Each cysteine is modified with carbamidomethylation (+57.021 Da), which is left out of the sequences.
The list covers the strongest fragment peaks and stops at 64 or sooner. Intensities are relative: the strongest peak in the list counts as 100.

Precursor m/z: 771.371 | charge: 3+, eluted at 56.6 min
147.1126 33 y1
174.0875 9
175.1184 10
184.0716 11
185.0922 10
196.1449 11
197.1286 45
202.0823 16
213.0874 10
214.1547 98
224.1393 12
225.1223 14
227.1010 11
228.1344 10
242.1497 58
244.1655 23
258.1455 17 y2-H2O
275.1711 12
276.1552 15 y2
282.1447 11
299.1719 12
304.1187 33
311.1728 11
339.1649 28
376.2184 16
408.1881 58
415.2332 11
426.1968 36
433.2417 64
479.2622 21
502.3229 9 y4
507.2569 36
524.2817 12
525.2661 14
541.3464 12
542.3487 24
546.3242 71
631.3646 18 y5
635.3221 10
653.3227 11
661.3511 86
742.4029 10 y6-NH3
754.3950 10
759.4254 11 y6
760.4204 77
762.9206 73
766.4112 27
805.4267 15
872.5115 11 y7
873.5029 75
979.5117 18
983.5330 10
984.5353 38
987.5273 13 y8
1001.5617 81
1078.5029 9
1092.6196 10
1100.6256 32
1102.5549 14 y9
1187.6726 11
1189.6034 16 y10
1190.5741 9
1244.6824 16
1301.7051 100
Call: QAQHLADTGSNSDDLQELLEK, 90%
Calculated monoisotopic mass: 2311.0928 Da
Bonds covered: 9 of 20
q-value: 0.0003
Source protein: Superkiller complex protein 3 (SKIC3, A0A3Q1M8Y4)
Taxon: Bos taurus
Another precursor seems to contribute: QLGGSVQLVDIGTQK [z=2] - 242.1497 [b2], 275.1711 [y2], 299.1719 [b3], 376.2184 [y3], 433.2417 [y4], 546.3242 [y5], 661.3511 [y6], 760.4204 [y7], 873.5029 [y8], 1001.5617 [y9], 1100.6256 [y10], 1244.6824 [y12], 1301.7051 [y13]

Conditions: Species of origin: Bos taurus. Experimental condition: material: anterior pituitary; time: 21 weeks of age. Digestion: trypsin. Instrument = Q Exactive HF; fragmentation = HCD.